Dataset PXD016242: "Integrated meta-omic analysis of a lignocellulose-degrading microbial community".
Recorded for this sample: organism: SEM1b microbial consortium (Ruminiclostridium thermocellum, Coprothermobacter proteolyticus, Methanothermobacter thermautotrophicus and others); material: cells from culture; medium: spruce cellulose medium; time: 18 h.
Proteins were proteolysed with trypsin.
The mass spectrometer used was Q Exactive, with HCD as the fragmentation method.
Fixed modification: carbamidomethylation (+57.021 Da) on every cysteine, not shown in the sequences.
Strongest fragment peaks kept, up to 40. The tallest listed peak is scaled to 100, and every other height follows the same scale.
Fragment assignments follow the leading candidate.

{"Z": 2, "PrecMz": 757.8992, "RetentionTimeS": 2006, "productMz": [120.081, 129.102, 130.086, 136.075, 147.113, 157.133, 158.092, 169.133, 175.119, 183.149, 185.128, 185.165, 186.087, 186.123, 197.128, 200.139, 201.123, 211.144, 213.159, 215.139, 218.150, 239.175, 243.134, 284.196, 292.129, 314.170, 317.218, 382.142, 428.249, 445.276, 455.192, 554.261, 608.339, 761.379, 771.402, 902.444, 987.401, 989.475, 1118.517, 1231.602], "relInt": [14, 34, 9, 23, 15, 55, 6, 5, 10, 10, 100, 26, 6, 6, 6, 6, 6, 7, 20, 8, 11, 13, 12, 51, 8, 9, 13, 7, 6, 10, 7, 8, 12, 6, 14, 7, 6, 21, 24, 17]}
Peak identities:
147.11 → y1 +K
218.15 → y2 +A
317.22 → y3 +V
445.28 → y4 +Q
608.34 → y5 +Y
771.40 → y6 +Y
902.44 → y7 +M
989.48 → y8 +S
1118.52 → y9 +E
1231.60 → y10 +L
185.13 → b2 +AL
284.20 → b3 +V
129.10 → y1-18
130.09 → y1-17
200.14 → y2-18
201.12 → y2-17
428.25 → y4-17
157.13 → a2
185.17 → int LV-28
213.16 → int LV
215.14 → int LE-28
243.13 → int LE
292.13 → int YQ
382.14 → int SMY
455.19 → int YYQ
554.26 → int YYQV
136.08 → imm(Y)
First choice: ALVLESMYYQVAK
Estimated probability: 0.99
Not ruled out: -
Molecular formula: C70H111N15O20S; Calculated mass: 1513.7851 Da; Precursor error: -0.8 ppm; Order not fixed by the main ion series: A1-L2